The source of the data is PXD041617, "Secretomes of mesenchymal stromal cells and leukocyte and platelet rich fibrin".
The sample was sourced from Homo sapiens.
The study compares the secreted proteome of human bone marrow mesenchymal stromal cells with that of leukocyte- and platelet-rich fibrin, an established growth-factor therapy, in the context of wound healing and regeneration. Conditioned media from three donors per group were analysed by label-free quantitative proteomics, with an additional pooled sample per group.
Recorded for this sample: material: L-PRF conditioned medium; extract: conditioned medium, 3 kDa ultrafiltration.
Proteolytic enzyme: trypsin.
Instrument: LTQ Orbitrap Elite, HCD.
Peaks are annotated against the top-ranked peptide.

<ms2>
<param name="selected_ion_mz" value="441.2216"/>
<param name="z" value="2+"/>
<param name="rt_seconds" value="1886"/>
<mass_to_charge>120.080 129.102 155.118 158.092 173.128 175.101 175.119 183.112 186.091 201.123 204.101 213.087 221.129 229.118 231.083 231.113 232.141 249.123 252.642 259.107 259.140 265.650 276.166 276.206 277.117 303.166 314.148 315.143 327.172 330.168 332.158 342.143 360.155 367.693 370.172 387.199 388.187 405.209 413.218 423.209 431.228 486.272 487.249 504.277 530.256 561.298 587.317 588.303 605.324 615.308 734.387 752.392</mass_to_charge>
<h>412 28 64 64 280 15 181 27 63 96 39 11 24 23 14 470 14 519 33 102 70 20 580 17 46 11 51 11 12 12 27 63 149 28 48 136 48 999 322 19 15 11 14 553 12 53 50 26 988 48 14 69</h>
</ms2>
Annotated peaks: y1 = 175.12, y2 = 276.17, y3 = 405.21, y4 = 504.28, y4++ = 252.64, y5 = 605.32, y5++ = 303.17, y6 = 752.39, b2 = 277.12, y1-NH3 = 158.09, y2-NH3 = 259.14, y3-H2O = 387.20, y3-NH3 = 388.19, y4-H2O = 486.27, y4-NH3 = 487.25, y5-H2O = 587.32, y5-NH3 = 588.30, y6-H2O = 734.39, y6-H2O++ = 367.69, b2-H2O = 259.11, b3-H2O = 360.16, a2 = 249.12, int(TV-CO) = 173.13, int(TV-H2O) = 183.11, int(TV) = 201.12, int(VE) = 229.12, int(TVE) = 330.17, imm(F) = 120.08
Possible identities:
1) EFTVETR (confidence 0.99)
Modified residues: none | Chemical formula: C38H60N10O14 | Calculated mass: 880.4290 Da | Error: -0.5 ppm | Matched intensity: 79% | Species: Homo sapiens | Measured neutral mass: 880.429 Da | Specificity: one end was not made by the enzyme